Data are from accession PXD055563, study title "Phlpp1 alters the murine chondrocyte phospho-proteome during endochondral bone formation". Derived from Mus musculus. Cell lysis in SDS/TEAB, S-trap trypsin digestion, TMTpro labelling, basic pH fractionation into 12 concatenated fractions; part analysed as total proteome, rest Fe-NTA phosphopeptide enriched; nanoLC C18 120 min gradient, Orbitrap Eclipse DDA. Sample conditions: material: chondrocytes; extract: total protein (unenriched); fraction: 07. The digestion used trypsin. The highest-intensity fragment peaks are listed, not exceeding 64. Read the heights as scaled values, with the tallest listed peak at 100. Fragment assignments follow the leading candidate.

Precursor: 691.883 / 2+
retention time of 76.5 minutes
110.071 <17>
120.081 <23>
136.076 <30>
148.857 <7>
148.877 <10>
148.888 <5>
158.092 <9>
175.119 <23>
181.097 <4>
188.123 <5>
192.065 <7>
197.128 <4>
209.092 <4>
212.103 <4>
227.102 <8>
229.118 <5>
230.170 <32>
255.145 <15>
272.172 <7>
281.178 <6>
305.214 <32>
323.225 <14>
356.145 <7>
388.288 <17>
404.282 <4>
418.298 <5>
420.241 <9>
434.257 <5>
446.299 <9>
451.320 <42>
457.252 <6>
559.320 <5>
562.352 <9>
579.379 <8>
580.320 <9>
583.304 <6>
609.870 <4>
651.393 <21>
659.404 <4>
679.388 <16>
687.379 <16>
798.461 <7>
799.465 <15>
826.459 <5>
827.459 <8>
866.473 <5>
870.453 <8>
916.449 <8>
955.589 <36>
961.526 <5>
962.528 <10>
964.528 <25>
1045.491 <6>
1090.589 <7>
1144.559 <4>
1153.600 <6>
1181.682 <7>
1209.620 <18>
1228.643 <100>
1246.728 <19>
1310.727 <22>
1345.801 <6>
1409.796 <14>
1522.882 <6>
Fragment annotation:
ion	m/z
y1 +R	175.12
y2 +P	272.17
y6	687.38
b1 +[TMTpro]-D	420.24
b2 +Y	583.30
b5 +LSS	870.45
y1-NH3	158.09
y2-NH3	255.15
immonium Y	136.08
cleaved tag	305.21
Ranked matches:
#1 [TMTpro]-DYLSSLQPR (strong, 90%)
Formula: C55[13C]7H100N14[15N]2O19
Calculated mass: 1381.7526 Da
Matched intensity: 19%
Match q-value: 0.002
Source protein: THO complex subunit 5 homolog (Thoc5, Q8BKT7)
Position in protein: 224-232
Taxon: Mus musculus
Precursor neutral mass: 1381.751 Da
Order not fixed by the main ion series: L6-Q7